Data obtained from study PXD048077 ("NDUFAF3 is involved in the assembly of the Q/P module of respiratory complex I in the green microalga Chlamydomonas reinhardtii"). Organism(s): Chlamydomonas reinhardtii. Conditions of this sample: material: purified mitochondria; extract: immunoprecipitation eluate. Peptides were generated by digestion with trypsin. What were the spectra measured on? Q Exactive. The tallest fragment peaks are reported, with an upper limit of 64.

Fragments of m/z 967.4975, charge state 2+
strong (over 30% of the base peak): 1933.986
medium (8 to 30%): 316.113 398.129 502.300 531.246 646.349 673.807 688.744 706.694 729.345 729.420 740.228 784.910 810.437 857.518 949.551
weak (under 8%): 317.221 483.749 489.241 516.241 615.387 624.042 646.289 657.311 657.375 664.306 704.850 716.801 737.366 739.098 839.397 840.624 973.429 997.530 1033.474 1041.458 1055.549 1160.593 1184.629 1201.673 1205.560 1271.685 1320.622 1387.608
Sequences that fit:
1. ADELSFADVEKNINALGK	very likely, 90%
Share of listed intensity explained: 46%; Bonds covered: 7 of 17; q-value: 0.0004; Organism: Chlamydomonas reinhardtii; Residues the ladder does not order: A1-E3, L4-F6, A7-E10, N14-A15, L16-K18
Peak labels: b3+ at 316.113 | y3+ at 317.221 | y5+ at 502.300 | y6+ at 615.387 | y7+ at 729.420 | y8+ at 857.518 | b11+ at 1205.560 | y12+ at 1271.685 | precursor+ at 1933.986